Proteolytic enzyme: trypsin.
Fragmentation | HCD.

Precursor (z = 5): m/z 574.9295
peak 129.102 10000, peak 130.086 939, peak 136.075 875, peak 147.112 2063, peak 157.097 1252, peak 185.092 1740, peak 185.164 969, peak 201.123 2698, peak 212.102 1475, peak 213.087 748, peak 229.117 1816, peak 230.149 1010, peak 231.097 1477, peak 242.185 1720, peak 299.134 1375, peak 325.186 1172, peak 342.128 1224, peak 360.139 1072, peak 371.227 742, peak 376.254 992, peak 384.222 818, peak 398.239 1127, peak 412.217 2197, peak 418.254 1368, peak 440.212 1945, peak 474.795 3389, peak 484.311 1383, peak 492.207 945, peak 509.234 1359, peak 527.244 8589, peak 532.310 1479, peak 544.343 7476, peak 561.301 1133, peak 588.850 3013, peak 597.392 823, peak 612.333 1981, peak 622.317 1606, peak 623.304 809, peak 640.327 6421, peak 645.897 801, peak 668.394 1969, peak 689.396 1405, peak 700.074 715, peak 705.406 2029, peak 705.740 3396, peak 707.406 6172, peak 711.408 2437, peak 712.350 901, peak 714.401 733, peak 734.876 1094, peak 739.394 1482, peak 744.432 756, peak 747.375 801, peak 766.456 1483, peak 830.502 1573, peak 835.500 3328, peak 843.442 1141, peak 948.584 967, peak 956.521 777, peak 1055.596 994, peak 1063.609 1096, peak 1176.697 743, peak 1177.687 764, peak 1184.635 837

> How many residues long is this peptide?
The peptide is 25 residues long.

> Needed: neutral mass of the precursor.
A neutral mass of 2869.611 Da follows from (m/z − 1.00728) × 5.

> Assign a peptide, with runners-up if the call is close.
{"SPNLDLVETEIKELILDIKYPATKK": "confident"}

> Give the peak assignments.
* 129.10 = y1-H2O
* 130.09 = y1-NH3
* 136.08 = immonium Y
* 147.11 = y1
* 157.10 = a2
* 185.09 = b2
* 201.12 = internal LD-CO
* 212.10 = internal PN
* 213.09 = internal ET-H2O
* 229.12 = internal LD
* 230.15 = internal TK
* 231.10 = internal ET
* 242.19 = internal IK
* 299.13 = b3
* 325.19 = internal PNL
* 342.13 = internal ETE-H2O
* 360.14 = internal ETE
* 371.23 = internal EIK
* 376.25 = y3
* 384.22 = a4
* 398.24 = internal PATK
* 412.22 = b4
* 418.25 = y7++
* 440.21 = internal PNLD
* 474.80 = y8++
* 484.31 = internal IKEL
* 509.23 = b5-H2O
* 527.24 = b5
* 532.31 = y9++
* 544.34 = y5
* 588.85 = y10++
* 612.33 = a6
* 622.32 = b6-H2O
* 623.30 = b6-NH3
* 640.33 = b6
* 668.39 = y17+++
* 689.40 = y6-H2O
* 707.41 = y6
* 711.41 = y18+++
* 734.88 = b13++
* 739.39 = b7
* 744.43 = y19+++
* 766.46 = y13++
* 830.50 = y14++
* 835.50 = y7
* 948.58 = y8
* 1063.61 = y9
* 1176.70 = y10

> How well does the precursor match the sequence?
Theoretical m/z 574.9283; mass error +2.0 ppm.

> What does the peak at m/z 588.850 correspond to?
m/z 588.850 is assigned as y10++, that is, the last 10 residues (LDIKYPATKK), charge 2+.

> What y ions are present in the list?
y1, y3, y5, y6, y7, y8, y9, y10, y13, y14, y17, y18 and y19.